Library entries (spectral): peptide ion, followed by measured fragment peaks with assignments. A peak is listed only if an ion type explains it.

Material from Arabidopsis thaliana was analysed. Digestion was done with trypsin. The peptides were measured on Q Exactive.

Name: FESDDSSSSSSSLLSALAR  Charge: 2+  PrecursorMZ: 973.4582
430.275[1284] (y(4)),
479.175[723] (b(4)),
517.314[2773] (y(5)),
594.199[1056] (b(5)),
630.397[2597] (y(6)),
743.478[1531] (y(7)),
830.518[1638] (y(8)),
917.542[4140] (y(9)),
1004.580[6664] (y(10)),
1091.608[8442] (y(11)),
1178.637[9999] (y(12)),
1265.673[8749] (y(13)),
1352.702[7699] (y(14)),
1467.728[7177] (y(15)),
1582.736[3232] (y(16)),
1669.793[5908] (y(17))
Reliability: 0.99

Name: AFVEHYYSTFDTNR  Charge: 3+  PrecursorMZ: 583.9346
390.209[5912] (y(3)),
505.233[8271] (y(4)),
529.243[1770] (VEHY internal),
593.239[381] (EHYY internal),
643.286[472] (y(10)-18^2),
652.302[9999] (y(5)),
707.811[760] (y(11)-18^2),
719.348[1087] (a(6)),
735.346[626] (y(6)-18),
747.349[3820] (b(6)),
753.355[3884] (y(6)),
766.342[1999] (y(12)^2),
822.376[466] (y(7)-18),
910.410[2008] (b(7)),
979.430[1356] (b(8)-18),
985.440[884] (y(8)-18),
997.445[1043] (b(8)),
1003.450[8988] (y(8)),
1080.483[1157] (b(9)-18),
1166.513[9159] (y(9))
Reliability: 0.99

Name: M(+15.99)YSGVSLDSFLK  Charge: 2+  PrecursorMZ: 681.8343
311.110[4467] (b(2)),
494.292[2820] (y(4)),
609.323[1371] (y(5)),
649.834[2015] (parent-64^2),
809.444[7177] (y(7)),
908.503[1070] (y(8)),
965.528[5502] (y(9)),
1052.562[9999] (y(10)),
1215.621[2649] (y(11))
Reliability: 0.99